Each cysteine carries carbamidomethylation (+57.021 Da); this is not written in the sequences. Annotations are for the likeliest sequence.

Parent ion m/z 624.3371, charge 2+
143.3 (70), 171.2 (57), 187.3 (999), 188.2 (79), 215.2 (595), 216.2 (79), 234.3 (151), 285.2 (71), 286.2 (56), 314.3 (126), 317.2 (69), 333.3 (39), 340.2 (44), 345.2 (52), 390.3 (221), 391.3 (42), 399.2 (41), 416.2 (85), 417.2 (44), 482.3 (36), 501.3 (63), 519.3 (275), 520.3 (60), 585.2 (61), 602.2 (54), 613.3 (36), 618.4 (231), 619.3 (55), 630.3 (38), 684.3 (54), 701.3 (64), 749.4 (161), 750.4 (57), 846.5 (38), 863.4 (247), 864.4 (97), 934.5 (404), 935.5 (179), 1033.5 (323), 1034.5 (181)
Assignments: 187.3 [a2]; 215.2 [b2]; 934.5 [y9]; 1033.5 [y10]; 519.3 [y5]; 863.4 [y8]; 618.4 [y6]; 390.3 [y4]; 1034.5 [y10 13C]; 935.5 [y9 13C]; 749.4 [y7]; 234.3 [y2]; 314.3 [b3]; 864.4 [y8 13C]; 501.3 [y5-H2O]; 520.3 [y5 13C]; 750.4 [y7 13C]; 619.3 [y6 13C]; 391.3 [y4 13C]; 333.3 [y3]; 846.5 [y8-NH3]; 630.3 [b6]; 613.3 [b6-NH3]; 482.3 [b5-NH3]
What it could be:
#1 TLVANMVEGVSK 0.99
Chemical formula: C53H94N14O18S; Precursor error: +0.4 ppm; Cleavages seen: 9 of 11; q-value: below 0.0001; Protein match: Large ribosomal subunit protein uL6 (rplF, Q110C1); Location: 70-81; Precursor neutral mass: 1246.660 Da

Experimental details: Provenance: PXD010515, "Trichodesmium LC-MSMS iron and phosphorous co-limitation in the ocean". Taxonomy: Trichodesmium erythraeum IMS101. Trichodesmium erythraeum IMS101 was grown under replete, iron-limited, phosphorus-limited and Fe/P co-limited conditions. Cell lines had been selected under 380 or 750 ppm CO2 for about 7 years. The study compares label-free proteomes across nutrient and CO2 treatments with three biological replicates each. Recorded for this sample: strain: IMS101. Cleaved with trypsin. Instrument | Orbitrap Fusion. Fragments were measured at unit resolution, so match them within 0.5 m/z.